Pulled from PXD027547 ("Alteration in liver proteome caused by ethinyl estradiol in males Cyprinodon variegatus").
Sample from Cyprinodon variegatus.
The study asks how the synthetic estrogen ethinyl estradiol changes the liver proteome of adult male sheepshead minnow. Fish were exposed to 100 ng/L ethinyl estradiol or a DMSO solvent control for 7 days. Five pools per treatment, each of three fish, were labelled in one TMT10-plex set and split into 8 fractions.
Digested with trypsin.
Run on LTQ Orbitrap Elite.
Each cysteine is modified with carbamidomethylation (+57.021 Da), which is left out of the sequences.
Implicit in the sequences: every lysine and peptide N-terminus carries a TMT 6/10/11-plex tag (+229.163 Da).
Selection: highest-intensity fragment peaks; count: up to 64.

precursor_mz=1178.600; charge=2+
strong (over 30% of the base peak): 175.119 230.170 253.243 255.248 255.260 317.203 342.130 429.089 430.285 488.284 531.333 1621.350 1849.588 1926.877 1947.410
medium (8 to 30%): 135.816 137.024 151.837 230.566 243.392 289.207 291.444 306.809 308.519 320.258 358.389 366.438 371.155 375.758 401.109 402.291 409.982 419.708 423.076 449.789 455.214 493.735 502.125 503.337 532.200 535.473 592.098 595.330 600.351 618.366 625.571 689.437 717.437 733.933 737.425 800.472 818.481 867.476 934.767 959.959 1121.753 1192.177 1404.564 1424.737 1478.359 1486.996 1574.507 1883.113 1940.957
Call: SLTSVTYSSLCVPEDIAER 0.90
Modified residues: only the fixed ones
Elemental formula: C98[13C]4H167N24[15N]O36S
Calculated mass: 2355.1831 Da
Intensity explained: 32%
Bonds covered: 8 of 18
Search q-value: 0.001
Organism: Cyprinodon variegatus
Neutral mass: 2355.185 Da
Residues the ladder does not order: Y7-D15, I16-E18
Annotation:
| m/z | ion |
|---|---|
| 175.119 | y1 |
| 488.284 | y4 |
| 317.203 | b1 |
| 430.285 | b2 |
| 531.333 | b3 |
| 618.366 | b4 |
| 717.437 | b5 |
| 818.481 | b6 |
| 600.351 | b4-18 |
| 800.472 | b6-18 |
| 289.207 | a1 |
| 402.291 | a2 |
| 503.337 | a3 |
| 689.437 | a5 |
| 342.130 | internal PED |
| 455.214 | internal PEDI |
| 230.170 | cleaved tag |